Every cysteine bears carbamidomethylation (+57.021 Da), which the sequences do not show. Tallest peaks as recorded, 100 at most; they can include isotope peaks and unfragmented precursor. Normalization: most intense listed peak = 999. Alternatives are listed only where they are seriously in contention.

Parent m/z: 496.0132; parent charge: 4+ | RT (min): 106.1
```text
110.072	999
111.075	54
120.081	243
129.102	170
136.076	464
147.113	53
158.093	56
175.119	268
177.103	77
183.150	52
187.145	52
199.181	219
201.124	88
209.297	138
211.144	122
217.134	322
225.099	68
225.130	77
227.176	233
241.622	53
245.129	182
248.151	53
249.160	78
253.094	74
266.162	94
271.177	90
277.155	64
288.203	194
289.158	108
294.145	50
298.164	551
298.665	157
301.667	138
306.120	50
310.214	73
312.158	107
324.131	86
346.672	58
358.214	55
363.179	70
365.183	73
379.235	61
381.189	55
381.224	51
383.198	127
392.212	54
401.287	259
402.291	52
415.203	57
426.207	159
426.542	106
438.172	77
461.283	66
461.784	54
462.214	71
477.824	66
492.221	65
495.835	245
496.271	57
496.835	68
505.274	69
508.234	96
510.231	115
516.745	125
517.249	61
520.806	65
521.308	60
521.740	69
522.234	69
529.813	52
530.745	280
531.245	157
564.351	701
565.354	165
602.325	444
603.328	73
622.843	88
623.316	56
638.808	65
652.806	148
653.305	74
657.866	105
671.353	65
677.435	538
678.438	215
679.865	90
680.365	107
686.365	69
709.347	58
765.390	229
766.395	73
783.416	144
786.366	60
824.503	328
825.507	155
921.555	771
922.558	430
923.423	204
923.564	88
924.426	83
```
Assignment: HKDELNADHPFIYIIR
Match probability: 0.99
Modified residues: none
Monoisotopic mass: 1980.0217 Da
Error: +1.0 ppm
From protein: Serpin B5 (SERPINB5, P36952)
Position in protein: 344-359
Measured neutral mass: 1980.024 Da
Annotation:
H immonium 110.072
y7 921.555
y4 564.351
y5 677.435
Y immonium 136.076
y7 isotope 922.558
y6 824.503
PF-CO internal 217.134
b9^2+ 530.745
y1 175.119
y3 401.287
F immonium 120.081
II internal 227.176
II-CO internal 199.181
y5 isotope 678.438
b8 923.423
y2 288.203
PF internal 245.129
y4 isotope 565.354
b9^2+ isotope 531.245
y6 isotope 825.507
b11^2+ 652.806
b4 510.231
y11^2+ isotope 680.365
b5^2+ 312.158
b2 266.162
y11^2+ 679.865
y2-NH3 271.177
y10^2+ 622.843
y7 2nd isotope 923.564
ADH internal 324.131
b8 isotope 924.426
IY-CO internal 249.160
NADH internal 438.172
b11^2+ isotope 653.305
DH internal 253.094
b8^2+ 462.214
b3-H2O 363.179
b9-H2O^2+ 521.740
b9-NH3^2+ 522.234
DH-CO internal 225.099
y7^2+ 461.283
y11-NH3^2+ 671.353
b4-H2O 492.221
IY internal 277.155
b12^2+ 709.347
y1-NH3 158.093
b5 623.316
PFI internal 358.214
b3 381.189
H immonium isotope 111.075
y7^2+ isotope 461.784
b2-H2O 248.151
y3 isotope 402.291
y8^2+ 529.813

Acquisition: Material from Homo sapiens was analysed. The sample: material: stimulated saliva; extract: LysC and trypsin digest; method: nano-LC C18 reversed phase, Q Exactive HF, top12 DDA HCD. For these spectra the fragmentation method was HCD.